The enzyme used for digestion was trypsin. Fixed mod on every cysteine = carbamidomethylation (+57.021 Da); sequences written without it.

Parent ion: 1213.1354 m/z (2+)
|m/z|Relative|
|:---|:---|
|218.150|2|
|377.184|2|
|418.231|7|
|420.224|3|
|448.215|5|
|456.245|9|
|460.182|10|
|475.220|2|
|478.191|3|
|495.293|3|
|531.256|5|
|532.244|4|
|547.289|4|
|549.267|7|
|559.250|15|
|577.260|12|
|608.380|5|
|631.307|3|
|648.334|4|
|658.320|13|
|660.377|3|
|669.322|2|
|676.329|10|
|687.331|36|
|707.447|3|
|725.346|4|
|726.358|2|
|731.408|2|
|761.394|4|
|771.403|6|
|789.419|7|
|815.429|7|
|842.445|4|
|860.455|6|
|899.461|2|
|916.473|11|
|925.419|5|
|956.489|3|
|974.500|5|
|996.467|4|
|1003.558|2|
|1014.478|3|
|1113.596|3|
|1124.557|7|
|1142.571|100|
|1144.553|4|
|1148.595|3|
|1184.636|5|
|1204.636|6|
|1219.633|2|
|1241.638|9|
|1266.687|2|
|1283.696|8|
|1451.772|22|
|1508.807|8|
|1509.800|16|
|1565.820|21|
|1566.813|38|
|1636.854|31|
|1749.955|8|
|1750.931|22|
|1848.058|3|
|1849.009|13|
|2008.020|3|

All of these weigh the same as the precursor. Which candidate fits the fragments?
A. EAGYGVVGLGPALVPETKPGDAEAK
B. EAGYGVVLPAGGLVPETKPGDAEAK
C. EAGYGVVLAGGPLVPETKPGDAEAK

C, that is, EAGYGVVLAGGPLVPETKPGDAEAK.

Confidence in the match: secure
Fragment annotation:
ion	m/z
y2	218.150
y4	418.231
y7	687.331
y8	815.429
y9	916.473
y11	1142.571
y12	1241.638
y14	1451.772
y15	1508.807
y16	1565.820
y17	1636.854
y18	1749.955
y19	1849.009
y24(2+)	1148.595
b5	478.191
b6	577.260
b7	676.329
b8	789.419
b9	860.455
b11	974.500
b13	1184.636
b14	1283.696
b16	1509.800
b21	2008.020
y7-H2O	669.322
y11-H2O	1124.557
b5-H2O	460.182
b6-H2O	559.250
b7-H2O	658.320
b8-H2O	771.403
b9-H2O	842.445
b10-H2O	899.461
b11-H2O	956.489
a6	549.267
a7	648.334
prec-NH3(2+)	1204.636
internal-GYGV	377.184
internal-PETK	456.245
y16+i	1566.813